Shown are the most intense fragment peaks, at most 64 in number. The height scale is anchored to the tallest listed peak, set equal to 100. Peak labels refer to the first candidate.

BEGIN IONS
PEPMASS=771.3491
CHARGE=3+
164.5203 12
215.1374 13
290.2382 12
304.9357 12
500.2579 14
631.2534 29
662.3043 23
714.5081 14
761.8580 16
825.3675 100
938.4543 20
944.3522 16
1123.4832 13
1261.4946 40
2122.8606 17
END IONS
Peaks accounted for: y6 at 662.3043 | y7 +Y at 825.3675 | y8 +I at 938.4543 | b12 at 1261.4946 | b12^2 at 631.2534
Top candidate: LDHSEGSFDSADLIYGGD(+57.02)TQK (35%)

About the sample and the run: The sample under study is from Flavobacterium johnsoniae. The study asks which PorP/SprF-like shuttle proteins recognize Type B C-terminal domains (CTDs) of type IX secretion substrates in Flavobacterium johnsoniae. Strains producing sfGFP fused to various CTDs, or periplasmic sfGFP as a control, were cross-linked and anti-GFP pull-downs were analysed by label-free quantitative proteomics, with three biological replicates each injected three times. Recorded for this sample: strain: CJ1827 (streptomycin-resistant derivative of ATCC 17061); material: cell lysate; medium: Casitone Yeast Extract (CYE); extract: anti-GFP co-immunoprecipitation after DSSO cross-linking. Cleavage enzyme: trypsin. These spectra were measured on Q Exactive Plus. Processing: isotope clusters collapsed and converted to charge 1; other peaks left as measured.